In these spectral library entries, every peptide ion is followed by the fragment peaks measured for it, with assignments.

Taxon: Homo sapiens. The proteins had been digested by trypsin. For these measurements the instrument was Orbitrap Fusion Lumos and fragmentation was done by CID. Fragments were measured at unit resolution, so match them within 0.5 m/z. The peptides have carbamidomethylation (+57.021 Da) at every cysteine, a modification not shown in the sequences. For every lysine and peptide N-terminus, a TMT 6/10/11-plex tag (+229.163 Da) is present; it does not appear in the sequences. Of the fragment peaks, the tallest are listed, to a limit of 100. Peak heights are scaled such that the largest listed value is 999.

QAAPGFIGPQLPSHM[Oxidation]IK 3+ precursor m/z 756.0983
735.2 ... 999
957.6 ... 157 = y6
914.6 ... 119 = b7
958.6 ... 118 = y6 iso1
971.7 ... 84 = b8
479.5 ... 81 = y6²⁺
915.6 ... 77 = b7 iso1
884.5 ... 75
655.7 ... 75
500.4 ... 74 = b3
893.6 ... 72
972.6 ... 63 = b8 iso1
648.8 ... 60
729.3 ... 59
1310.9 ... 58
801.5 ... 58 = b6
894.6 ... 51
802.5 ... 48
703.0 ... 43
489.5 ... 43 = y2
677.5 ... 43
738.6 ... 38 = b13-H2O²⁺
1309.8 ... 37 = b11
376.3 ... 35 = y1
447.5 ... 33
946.5 ... 31
536.1 ... 30
572.5 ... 29
645.2 ... 29
852.6 ... 29
636.5 ... 29 = y3
387.4 ... 26 = y4²⁺
429.3 ... 26 = b2
887.7 ... 24
1055.3 ... 24
816.3 ... 23
616.8 ... 22
955.5 ... 22
739.6 ... 22
747.5 ... 21 = b13²⁺
1056.6 ... 21
654.5 ... 20 = b5
722.6 ... 20
676.8 ... 20
283.2 ... 19
724.5 ... 19
1197.7 ... 19
807.5 ... 19
501.4 ... 18 = b3 iso1
740.6 ... 18
890.0 ... 17
590.2 ... 16
773.5 ... 16
355.5 ... 16
1196.8 ... 16
553.6 ... 16
396.3 ... 16
486.5 ... 15
923.6 ... 15
733.7 ... 14
646.7 ... 14
721.5 ... 14
726.4 ... 14
497.1 ... 14
504.1 ... 14
920.0 ... 13
358.3 ... 13
860.5 ... 13
472.3 ... 13
637.5 ... 12 = y3 iso1
1070.7 ... 12
712.5 ... 12
723.7 ... 12
643.4 ... 12
824.6 ... 12
720.6 ... 11
744.6 ... 11
573.4 ... 11
857.9 ... 11
916.7 ... 11
1353.8 ... 11
401.4 ... 11
377.3 ... 10 = y1 iso1
697.5 ... 10
709.5 ... 10
490.4 ... 10 = y2 iso1
710.5 ... 10
1023.7 ... 10
1071.7 ... 10
701.6 ... 10
How sure: 99%

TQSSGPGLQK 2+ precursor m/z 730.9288
698.8 ... 999
722.1 ... 309 = precursor-H2O²⁺
687.4 ... 265
690.3 ... 178 = b5
688.4 ... 158
771.6 ... 155 = y5
1302.8 ... 128
828.6 ... 117 = y6
1303.7 ... 114
709.1 ... 110
624.7 ... 110
666.8 ... 105
699.6 ... 97
719.1 ... 97
713.1 ... 88
1085.6 ... 87 = b9
1002.7 ... 85 = y8
1305.8 ... 80
957.6 ... 77 = b8
376.3 ... 75 = y1
1231.8 ... 73
915.5 ... 73 = y7
707.2 ... 72
1306.9 ... 71
774.5 ... 69
715.9 ... 67
633.4 ... 67 = b4
681.6 ... 64
230.2 ... 63
459.3 ... 63 = b2
711.2 ... 59
331.2 ... 57 = b1
504.4 ... 55 = y2
695.4 ... 54
756.6 ... 52
1103.6 ... 50
706.1 ... 49
773.4 ... 48
720.0 ... 48
546.3 ... 47 = b3
858.6 ... 43
1130.6 ... 43 = y9
716.8 ... 42
686.3 ... 40
1113.9 ... 40
649.4 ... 39
615.6 ... 39
718.4 ... 38
674.5 ... 38 = y4
1304.7 ... 38
505.7 ... 38
581.0 ... 38
703.9 ... 36
708.2 ... 36
1285.8 ... 36
710.1 ... 36
705.1 ... 35
713.9 ... 35
931.3 ... 35
700.4 ... 34
844.5 ... 33 = b7
1286.8 ... 31
667.5 ... 31
652.1 ... 31
616.3 ... 30 = b4-NH3
487.3 ... 30 = y2-NH3
972.6 ... 29
473.4 ... 28
431.2 ... 28
672.7 ... 28
682.5 ... 27
694.7 ... 27
685.1 ... 26
929.5 ... 25 = a8
683.8 ... 25
857.5 ... 25
1229.8 ... 24
313.4 ... 24
913.3 ... 24
516.4 ... 24
605.3 ... 24 = a4
645.2 ... 24
602.4 ... 23
518.5 ... 23
702.6 ... 22
677.5 ... 21
697.3 ... 21
1057.6 ... 21 = a9
876.1 ... 21
787.8 ... 21
661.3 ... 21
631.2 ... 21
532.0 ... 20
489.1 ... 20
714.8 ... 20
745.5 ... 20
632.4 ... 20
701.4 ... 20
543.4 ... 19
897.6 ... 19 = y7-H2O
How sure: 99%

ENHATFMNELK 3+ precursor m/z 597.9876
652.5 ... 999 = b9²⁺
489.4 ... 581 = y2
376.3 ... 573 = y1
732.5 ... 476 = y4
456.3 ... 459 = b2-NH3 or b6-H2O²⁺
586.5 ... 428
708.9 ... 389 = b10²⁺
465.3 ... 384 = b6²⁺
588.0 ... 366 = b8²⁺
530.9 ... 336 = b7²⁺
592.1 ... 332
565.9 ... 299
391.8 ... 282 = b5²⁺
382.8 ... 252 = b5-H2O²⁺
589.1 ... 232
618.5 ... 207 = y3
863.6 ... 184 = y5
305.7 ... 157 = b3²⁺
516.9 ... 145
341.2 ... 143 = b4²⁺
643.6 ... 131 = b9-H2O²⁺
609.9 ... 109
700.4 ... 107
681.4 ... 102 = b4
1010.7 ... 100 = y6
451.3 ... 95
582.5 ... 94
442.2 ... 94
577.5 ... 92
473.3 ... 84 = b2
638.5 ... 79
715.5 ... 77 = y4-NH3
580.2 ... 77
1111.7 ... 77 = y7
571.5 ... 76
782.4 ... 75 = b5
562.4 ... 73
610.5 ... 72
574.2 ... 62
846.5 ... 60
579.3 ... 60
585.6 ... 58
929.6 ... 52 = b6
291.7 ... 51
578.7 ... 51
695.0 ... 49
1060.6 ... 48 = b7
686.4 ... 48
733.5 ... 47 = y4 iso1
672.0 ... 46
677.5 ... 46
914.4 ... 44
521.9 ... 44
443.2 ... 42
777.7 ... 42
583.4 ... 42
490.4 ... 39 = y2 iso1
556.4 ... 39 = y7²⁺
505.7 ... 38
377.3 ... 37 = y1 iso1
537.8 ... 36
573.6 ... 36
375.3 ... 36
432.3 ... 35 = y5²⁺
604.0 ... 33
565.3 ... 32
600.5 ... 32 = y3-H2O
359.2 ... 32 = b1
714.5 ... 31 = y4-H2O
488.4 ... 31
369.8 ... 29
576.4 ... 28
713.8 ... 27
662.5 ... 27
717.5 ... 26 = y10²⁺
699.8 ... 26
1094.7 ... 26
993.6 ... 26
644.3 ... 26
492.8 ... 25
368.8 ... 25
656.4 ... 24
230.2 ... 24
660.4 ... 24 = y9²⁺
817.6 ... 23
447.8 ... 23
464.7 ... 22
572.4 ... 22
566.5 ... 21
476.2 ... 21
518.8 ... 21
499.4 ... 21
512.5 ... 20
570.3 ... 20
283.2 ... 20
429.3 ... 20
584.6 ... 19
731.5 ... 19
581.3 ... 19
634.8 ... 19
How sure: 99%